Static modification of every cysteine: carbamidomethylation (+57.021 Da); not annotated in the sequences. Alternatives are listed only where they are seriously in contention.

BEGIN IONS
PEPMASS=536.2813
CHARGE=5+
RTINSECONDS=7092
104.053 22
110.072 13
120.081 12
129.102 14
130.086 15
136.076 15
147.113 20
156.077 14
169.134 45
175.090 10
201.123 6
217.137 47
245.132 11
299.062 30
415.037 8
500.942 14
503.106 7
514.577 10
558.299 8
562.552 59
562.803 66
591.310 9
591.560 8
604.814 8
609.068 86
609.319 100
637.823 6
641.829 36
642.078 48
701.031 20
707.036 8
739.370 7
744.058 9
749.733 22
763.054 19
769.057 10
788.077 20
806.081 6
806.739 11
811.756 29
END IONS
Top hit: IMADIRAQYDELARKNREELDK, probability 0.90
Monoisotopic mass: 2676.3653 Da; Error: +1.8 ppm; Cleavages seen: 6 of 21; Species: Homo sapiens; Residues whose order the peaks leave open: I1-M2, I5-D10, E11-L20
Interpreted peaks: 217.137 (a2), 811.756 (y20³⁺), 104.053 (imm. M), 749.733 (y18³⁺), 788.077 (y19³⁺), 147.113 (y1), 130.086 (y1-NH3), 136.076 (imm. Y), 500.942 (y12³⁺), 129.102 (y1-H2O), 245.132 (b2), 806.081 (b20³⁺)

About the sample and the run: organism=Homo sapiens. For digestion, trypsin was used. Fragmentation mode: HCD.